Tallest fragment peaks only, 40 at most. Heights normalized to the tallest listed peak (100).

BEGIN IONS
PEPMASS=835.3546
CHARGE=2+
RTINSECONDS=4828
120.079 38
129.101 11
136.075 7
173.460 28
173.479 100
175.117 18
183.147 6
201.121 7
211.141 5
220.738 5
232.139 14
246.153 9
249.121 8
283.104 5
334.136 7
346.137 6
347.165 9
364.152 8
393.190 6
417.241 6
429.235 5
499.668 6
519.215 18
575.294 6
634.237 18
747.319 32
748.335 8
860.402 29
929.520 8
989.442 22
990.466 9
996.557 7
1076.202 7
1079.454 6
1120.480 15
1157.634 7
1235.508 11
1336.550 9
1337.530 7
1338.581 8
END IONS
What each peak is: y1 +R 175.117, y2 +G 232.139, y3 +D 347.165, y5 +GD 519.215, y6 +D 634.237, y7 +L 747.319, y8 +I 860.402, y9 +E 989.442, y10 +M 1120.480, y11 +D 1235.508, y12 +T 1336.550, b3 +ADF 334.136, int(FT) 249.121, immonium F 120.079
ID: ADFTDMEILDGDDGR (prob. 99%)
Modifications: none
Bond coverage: 11 of 14
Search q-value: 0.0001
Order not shown by the fragments: A1-F3, G11-D12

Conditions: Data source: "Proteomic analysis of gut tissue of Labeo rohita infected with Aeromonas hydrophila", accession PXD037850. The sample derives from Labeo rohita. Sample details: material: intestine tissue; treatment: vehicle (PBS injection); time: 48 hours post infection. Cleavage enzyme: trypsin. Spectra were acquired by HCD fragmentation; the instrument was Orbitrap Fusion.